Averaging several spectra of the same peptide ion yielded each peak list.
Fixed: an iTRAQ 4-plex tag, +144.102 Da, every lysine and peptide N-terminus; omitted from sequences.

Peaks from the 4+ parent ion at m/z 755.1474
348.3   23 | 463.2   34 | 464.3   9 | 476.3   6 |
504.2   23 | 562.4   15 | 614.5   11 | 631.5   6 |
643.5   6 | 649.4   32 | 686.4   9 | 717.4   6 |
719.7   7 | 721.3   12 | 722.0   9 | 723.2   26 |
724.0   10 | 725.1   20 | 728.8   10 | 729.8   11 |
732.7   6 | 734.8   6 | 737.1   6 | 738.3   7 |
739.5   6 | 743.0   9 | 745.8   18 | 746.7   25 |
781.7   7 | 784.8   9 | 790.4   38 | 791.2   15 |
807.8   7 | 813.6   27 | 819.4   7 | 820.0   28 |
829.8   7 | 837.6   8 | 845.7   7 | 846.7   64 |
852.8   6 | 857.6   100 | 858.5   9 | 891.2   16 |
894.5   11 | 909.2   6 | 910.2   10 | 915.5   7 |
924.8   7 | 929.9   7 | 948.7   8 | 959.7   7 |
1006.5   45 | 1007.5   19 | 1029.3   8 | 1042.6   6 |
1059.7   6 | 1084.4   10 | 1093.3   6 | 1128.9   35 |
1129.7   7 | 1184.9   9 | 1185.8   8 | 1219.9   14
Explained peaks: y2 +GK at 348.3, y3 +D at 463.2, y4 +V at 562.4, y5 +S at 649.4, y19+++ at 746.7, b7 at 894.5, b10++ +FDA at 614.5, b12++ +DV at 721.3, b13++ +K at 857.6, b17++ at 1042.6, b18++ +T at 1093.3, b19++ +A at 1128.9, y5-H2O at 631.5, b18-H2O++ at 1084.4, b21-H2O++ at 1219.9, y3 13C at 464.3
Putative peptide: YDSTLGIFDADVKPSGETAISVDGK
Reliability: 90%
Molecular formula: C125[13C]9H213N30[15N]3O45 | Calculated monoisotopic mass: 3016.5606 Da | Share of listed intensity explained: 36% | Backbone bonds with an ion: 12 of 24 | Protein: Glyceraldehyde-3-phosphate dehydrogenase GAPA1, chloroplastic (GAPA1, P25856) | Protein positions: 108-132 | Order not shown by the fragments: Y1-G6, F8-A10, D11-V12, P14-E17, G24-K25

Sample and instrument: Species: Arabidopsis thaliana. Precursor fragmentation: CID. Fragments were measured at unit resolution, so match them within 0.5 m/z.